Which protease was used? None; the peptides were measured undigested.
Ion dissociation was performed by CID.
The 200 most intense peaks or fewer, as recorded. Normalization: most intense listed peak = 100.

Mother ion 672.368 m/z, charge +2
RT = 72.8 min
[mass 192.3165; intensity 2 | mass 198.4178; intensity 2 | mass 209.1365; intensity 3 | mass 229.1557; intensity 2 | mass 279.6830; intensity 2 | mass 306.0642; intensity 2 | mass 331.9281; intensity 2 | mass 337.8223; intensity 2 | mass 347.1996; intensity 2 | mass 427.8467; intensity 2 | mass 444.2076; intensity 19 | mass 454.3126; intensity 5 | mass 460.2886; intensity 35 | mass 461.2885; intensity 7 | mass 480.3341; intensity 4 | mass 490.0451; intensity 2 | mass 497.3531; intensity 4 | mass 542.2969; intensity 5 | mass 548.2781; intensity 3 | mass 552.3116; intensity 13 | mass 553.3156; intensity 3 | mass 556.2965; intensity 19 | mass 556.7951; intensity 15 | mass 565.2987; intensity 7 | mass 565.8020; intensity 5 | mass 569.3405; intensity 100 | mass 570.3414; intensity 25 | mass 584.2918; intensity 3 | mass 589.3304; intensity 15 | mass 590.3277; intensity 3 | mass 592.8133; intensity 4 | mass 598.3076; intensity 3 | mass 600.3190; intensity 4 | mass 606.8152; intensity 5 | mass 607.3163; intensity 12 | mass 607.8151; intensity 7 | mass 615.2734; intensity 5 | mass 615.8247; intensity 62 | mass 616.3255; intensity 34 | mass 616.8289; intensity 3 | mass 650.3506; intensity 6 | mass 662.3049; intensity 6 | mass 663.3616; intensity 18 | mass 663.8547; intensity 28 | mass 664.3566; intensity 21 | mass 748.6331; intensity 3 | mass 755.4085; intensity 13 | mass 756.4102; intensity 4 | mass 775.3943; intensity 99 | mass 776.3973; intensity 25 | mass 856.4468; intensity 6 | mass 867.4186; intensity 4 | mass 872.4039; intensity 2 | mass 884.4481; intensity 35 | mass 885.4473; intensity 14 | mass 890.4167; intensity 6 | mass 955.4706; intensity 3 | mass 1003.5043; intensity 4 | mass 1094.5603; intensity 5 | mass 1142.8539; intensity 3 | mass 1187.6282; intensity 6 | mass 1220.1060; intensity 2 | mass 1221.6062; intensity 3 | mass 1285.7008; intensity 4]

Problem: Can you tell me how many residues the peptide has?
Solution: Peptide length = 12 residues.

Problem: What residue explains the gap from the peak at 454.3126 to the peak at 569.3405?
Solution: Spacing 115.0279 -> aspartate (D), residue mass 115.0269.

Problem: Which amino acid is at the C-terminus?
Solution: L/I, leucine or isoleucine.

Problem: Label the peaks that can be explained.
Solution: 460.2886 is y4; 589.3304 is y5; 775.3943 is y7; 890.4167 is y8; 1003.5043 is y9; 1187.6282 is y11; 454.3126 is b4; 569.3405 is b5; 755.4085 is b7; 884.4481 is b8; 556.2965 is b10²⁺; 606.8152 is b11²⁺; 872.4039 is y8-H2O; 552.3116 is b5-NH3; 867.4186 is b8-NH3; 1094.5603 is b10-NH3; 598.3076 is b11-NH3²⁺; 856.4468 is a8; 663.3616 is precursor-H2O²⁺; 663.8547 is precursor-NH3²⁺; 461.2885 is y4 isotope; 553.3156 is b5-NH3 isotope; 556.7951 is b10²⁺ isotope; 570.3414 is b5 isotope; 664.3566 is precursor-NH3²⁺ isotope; 756.4102 is b7 isotope; 776.3973 is y7 isotope; 885.4473 is b8 isotope

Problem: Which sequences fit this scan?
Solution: RAILDGEEARTI [99%]